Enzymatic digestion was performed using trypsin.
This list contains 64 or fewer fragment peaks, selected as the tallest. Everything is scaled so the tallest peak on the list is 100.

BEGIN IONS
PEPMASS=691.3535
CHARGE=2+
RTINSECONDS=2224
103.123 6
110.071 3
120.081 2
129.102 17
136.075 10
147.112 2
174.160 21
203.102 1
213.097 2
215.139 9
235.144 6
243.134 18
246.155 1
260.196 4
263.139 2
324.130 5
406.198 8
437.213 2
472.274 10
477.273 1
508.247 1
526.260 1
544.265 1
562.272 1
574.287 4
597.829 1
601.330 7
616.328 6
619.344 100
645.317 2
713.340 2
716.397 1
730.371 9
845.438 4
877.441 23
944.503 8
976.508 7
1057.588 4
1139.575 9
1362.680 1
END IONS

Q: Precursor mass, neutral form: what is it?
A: 1380.692 Da, found by subtracting 1.00728 from the m/z and multiplying the difference by 2.

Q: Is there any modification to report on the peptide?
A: No.

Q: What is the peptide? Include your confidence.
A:
* LEYVFNGSPDIK (99%)

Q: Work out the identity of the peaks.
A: 147.112 (y1); 260.196 (y2); 472.274 (y4); 616.328 (y6); 730.371 (y7); 877.441 (y8); 976.508 (y9); 1139.575 (y10); 243.134 (b2); 406.198 (b3); 129.102 (y1-H2O); 713.340 (y7-NH3); 215.139 (a2); 120.081 (imm F); 136.075 (imm Y)

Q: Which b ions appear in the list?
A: b2 and b3.